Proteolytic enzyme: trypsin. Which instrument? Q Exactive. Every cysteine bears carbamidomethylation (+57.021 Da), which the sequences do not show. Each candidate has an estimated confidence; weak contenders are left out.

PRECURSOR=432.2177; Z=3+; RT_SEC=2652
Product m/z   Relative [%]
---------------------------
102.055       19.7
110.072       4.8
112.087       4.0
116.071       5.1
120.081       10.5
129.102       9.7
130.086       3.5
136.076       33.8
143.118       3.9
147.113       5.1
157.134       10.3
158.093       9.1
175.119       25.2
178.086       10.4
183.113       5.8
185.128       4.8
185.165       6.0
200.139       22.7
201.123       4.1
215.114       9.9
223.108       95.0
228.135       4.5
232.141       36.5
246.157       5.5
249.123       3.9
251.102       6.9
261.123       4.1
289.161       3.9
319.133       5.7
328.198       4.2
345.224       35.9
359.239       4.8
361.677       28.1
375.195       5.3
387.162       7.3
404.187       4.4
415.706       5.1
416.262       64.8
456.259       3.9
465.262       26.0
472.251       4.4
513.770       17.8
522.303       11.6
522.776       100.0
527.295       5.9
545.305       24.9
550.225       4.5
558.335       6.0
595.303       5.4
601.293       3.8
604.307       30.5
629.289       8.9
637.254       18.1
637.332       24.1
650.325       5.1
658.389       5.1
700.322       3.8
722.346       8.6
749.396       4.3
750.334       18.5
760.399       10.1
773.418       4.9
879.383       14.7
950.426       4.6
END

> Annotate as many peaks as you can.
175.119	y(1)
232.141	y(2)
345.224	y(3)
416.262	y(4)
545.305	y(5)
658.389	y(6)
773.418	y(7)
465.262	y(8)^2
522.776	y(9)^2
604.307	y(10)^2
251.102	b(2)
637.254	b(5)
319.133	b(5)^2
879.383	b(7)
950.426	b(8)
158.093	y(1)-17
215.114	y(2)-17
328.198	y(3)-17
527.295	y(5)-18
456.259	y(8)-18^2
513.770	y(9)-18^2
595.303	y(10)-18^2
223.108	a(2)
157.134	int. AL-28
185.128	int. AL
387.162	int. DRD
550.225	int. YDRD
102.055	imm(E)
112.087	imm(R-17)
136.076	imm(Y)

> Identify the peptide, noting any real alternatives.
SYDRDLEALGR, 0.99

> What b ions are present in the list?
b2, b5, b7 and b8.

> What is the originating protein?
Phosphate-specific transport system accessory protein PhoU (phoU, A0A9W6GR60, Methylocystis echinoides), residues 8 to 18 (not unique: other genes encoding it, 1).

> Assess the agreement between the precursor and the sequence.
The calculated m/z is 432.2177, so the error is 0.0 ppm.

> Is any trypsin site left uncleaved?
No cut occurred after R4, so the count is 1.